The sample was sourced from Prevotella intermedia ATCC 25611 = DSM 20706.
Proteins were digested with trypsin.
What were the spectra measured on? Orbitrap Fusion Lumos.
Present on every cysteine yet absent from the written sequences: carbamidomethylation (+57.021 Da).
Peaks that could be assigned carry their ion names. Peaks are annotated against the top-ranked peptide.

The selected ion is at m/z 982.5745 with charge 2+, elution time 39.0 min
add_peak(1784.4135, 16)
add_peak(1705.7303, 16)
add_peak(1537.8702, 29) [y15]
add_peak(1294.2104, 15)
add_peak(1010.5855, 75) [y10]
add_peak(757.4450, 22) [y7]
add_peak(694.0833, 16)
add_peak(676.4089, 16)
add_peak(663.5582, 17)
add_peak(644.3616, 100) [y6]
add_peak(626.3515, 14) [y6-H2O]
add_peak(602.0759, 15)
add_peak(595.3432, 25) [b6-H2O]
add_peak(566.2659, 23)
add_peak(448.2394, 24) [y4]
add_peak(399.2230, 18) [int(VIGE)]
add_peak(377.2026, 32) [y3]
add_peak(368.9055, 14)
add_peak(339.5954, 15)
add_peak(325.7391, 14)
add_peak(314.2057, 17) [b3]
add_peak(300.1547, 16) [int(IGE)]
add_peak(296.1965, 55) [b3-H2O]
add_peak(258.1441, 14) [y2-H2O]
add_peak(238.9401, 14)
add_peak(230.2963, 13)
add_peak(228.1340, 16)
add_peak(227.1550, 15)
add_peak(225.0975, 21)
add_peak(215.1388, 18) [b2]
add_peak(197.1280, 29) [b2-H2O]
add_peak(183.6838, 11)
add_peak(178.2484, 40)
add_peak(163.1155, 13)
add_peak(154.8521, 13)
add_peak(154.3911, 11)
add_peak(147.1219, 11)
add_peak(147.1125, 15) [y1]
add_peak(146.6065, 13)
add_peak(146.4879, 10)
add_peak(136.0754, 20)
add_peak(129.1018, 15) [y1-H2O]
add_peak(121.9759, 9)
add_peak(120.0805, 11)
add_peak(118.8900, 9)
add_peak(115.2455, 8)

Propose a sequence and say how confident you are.
* ITVIGEVNKPGVIPVATEK, probability 0.99